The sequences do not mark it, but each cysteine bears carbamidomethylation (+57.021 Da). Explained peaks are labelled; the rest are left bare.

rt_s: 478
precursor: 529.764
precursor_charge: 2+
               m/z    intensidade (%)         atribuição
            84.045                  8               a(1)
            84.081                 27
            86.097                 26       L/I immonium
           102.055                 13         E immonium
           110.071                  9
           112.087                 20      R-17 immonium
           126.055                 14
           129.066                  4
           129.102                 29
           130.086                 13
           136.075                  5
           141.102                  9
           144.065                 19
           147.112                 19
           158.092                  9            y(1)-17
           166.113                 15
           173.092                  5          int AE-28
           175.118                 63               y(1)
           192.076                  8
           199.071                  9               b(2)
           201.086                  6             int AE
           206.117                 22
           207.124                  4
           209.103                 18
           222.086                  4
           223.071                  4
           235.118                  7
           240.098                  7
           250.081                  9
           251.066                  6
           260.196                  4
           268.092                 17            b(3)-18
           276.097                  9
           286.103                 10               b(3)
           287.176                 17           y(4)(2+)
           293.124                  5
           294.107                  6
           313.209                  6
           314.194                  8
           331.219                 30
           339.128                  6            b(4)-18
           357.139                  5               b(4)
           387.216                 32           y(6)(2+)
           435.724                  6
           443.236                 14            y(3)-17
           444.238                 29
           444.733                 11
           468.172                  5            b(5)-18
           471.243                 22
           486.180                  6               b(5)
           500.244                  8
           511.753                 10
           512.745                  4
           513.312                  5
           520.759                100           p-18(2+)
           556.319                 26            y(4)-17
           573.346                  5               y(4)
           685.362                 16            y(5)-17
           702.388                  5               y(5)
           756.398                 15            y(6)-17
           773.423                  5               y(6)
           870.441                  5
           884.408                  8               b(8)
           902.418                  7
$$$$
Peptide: (-17.03)-QSSAELRER [moderate]; alternatively (-17.03)-QSSAELERR [very weak]
The order of two neighbouring residues is in doubt.

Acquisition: The sample comes from Mus musculus. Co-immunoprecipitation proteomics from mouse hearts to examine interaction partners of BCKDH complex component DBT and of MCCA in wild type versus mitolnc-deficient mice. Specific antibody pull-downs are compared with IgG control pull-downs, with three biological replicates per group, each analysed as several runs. Conditions of this sample: treatment: anti-MCCA antibody pull-down. Digestion enzyme: trypsin. Instrument: Q Exactive (fragmentation by HCD).